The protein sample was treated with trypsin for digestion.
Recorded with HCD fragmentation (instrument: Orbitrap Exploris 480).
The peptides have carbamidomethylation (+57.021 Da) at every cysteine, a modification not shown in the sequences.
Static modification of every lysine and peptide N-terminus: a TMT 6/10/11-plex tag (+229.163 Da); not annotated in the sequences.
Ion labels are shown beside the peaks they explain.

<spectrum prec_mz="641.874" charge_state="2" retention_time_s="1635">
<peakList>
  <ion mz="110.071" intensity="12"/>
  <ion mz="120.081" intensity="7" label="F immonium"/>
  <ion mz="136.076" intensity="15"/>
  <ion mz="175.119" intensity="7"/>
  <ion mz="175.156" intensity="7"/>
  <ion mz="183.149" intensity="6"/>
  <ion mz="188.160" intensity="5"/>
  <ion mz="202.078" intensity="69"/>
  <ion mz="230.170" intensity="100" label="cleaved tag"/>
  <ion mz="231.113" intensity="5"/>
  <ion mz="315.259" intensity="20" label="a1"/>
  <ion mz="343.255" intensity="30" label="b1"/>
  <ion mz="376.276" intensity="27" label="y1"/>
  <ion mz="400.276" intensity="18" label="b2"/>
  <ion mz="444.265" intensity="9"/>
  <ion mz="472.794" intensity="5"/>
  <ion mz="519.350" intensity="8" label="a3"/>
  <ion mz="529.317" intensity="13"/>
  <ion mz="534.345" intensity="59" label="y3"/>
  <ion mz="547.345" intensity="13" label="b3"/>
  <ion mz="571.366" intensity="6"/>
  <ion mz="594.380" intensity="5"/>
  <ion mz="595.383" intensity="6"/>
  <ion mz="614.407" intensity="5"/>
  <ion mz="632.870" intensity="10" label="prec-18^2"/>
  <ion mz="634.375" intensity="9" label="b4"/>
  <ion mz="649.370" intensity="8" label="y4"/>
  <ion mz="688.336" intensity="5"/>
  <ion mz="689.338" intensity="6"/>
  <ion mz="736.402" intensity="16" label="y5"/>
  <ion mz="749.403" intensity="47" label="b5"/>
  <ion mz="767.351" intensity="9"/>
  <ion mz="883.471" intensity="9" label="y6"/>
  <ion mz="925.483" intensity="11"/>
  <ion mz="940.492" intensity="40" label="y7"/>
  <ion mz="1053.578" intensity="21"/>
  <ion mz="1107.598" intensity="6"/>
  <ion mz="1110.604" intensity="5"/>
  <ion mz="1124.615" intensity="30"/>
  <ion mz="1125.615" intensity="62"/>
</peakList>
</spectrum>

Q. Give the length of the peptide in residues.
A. Length: 8 residues.

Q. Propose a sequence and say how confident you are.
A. LGFSDGTK
P(correct): 99%
Could also be: none found

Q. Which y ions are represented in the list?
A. y1, y3, y4, y5, y6 and y7.

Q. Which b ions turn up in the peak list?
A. b1, b2, b3, b4 and b5.

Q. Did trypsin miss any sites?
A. The peptide contains none.

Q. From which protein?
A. Phosphoenolpyruvate carboxylase (EG352_00260, A0AAD0YS08, Chryseobacterium indologenes), residues 504 to 511; number of other genes with the same peptide: 5.